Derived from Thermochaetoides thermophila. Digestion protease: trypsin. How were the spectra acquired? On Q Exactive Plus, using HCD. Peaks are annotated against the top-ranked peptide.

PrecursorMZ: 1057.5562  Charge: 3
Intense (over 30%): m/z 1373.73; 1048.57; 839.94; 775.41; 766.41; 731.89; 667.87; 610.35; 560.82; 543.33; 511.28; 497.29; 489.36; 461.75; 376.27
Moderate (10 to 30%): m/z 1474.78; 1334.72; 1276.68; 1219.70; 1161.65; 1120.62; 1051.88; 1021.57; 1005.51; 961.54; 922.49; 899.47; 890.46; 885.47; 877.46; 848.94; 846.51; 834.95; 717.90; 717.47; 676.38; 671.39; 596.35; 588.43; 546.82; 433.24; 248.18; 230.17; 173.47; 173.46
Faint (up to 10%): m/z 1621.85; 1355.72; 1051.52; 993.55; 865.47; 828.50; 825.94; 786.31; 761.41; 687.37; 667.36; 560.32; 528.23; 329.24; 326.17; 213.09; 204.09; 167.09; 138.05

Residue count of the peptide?
Length: 24 residues.

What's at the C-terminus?
Lysine, K.

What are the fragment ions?
376.27 is y1 +K(+229.16), 489.36 is y2 +I, 588.43 is y3 +V, 717.47 is y4 +E, 846.51 is y5 +E, 961.54 is y6 +D, 1048.57 is y7 +S, 1161.65 is y8 +L, 1276.68 is y9 +D, 1373.73 is y10 +P, 687.37 is y10^2, 1474.78 is y11 +T, 1621.85 is y12 +F, 329.24 is b1 +(+229.16)-V, 543.33 is b3 +VD, 671.39 is b4 +Q, 865.47 is b5 +H(+57.02), 433.24 is b5^2, 922.49 is b6 +G, 461.75 is b6^2, 1021.57 is b7 +V, 511.28 is b7^2, 1120.62 is b8 +V, 560.82 is b8^2, 1219.70 is b9 +V, 610.35 is b9^2, 1334.72 is b10 +D, 667.87 is b10^2, 731.89 is b11^2 +Q, 775.41 is b12^2 +S, 848.94 is b13^2 +F, 899.47 is b14^2 +T, 1005.51 is b16^2 +PD, 828.50 is y5-H2O, 1355.72 is y10-H2O, 766.41 is b12-H2O^2, 839.94 is b13-H2O^2, 890.46 is b14-H2O^2, 1051.88 is p-NH3^3, 213.09 is PD internal, 326.17 is PDL internal, 528.23 is PDLSD internal, 230.17 is tag ion

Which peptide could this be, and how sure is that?
(+229.16)-VVDQH(+57.02)GVVVDQSFTPDLSDEEVIK(+229.16), strong

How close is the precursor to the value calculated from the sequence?
The m/z should be 1057.5589 in theory, so the error is -2.6 ppm.

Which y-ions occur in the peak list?
y1, y2, y3, y4, y5, y6, y7, y8, y9, y10, y11 and y12.

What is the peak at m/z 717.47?
The peak at m/z 717.47 belongs to y4, i.e. the last 4 residues (EVIK), charge 1+.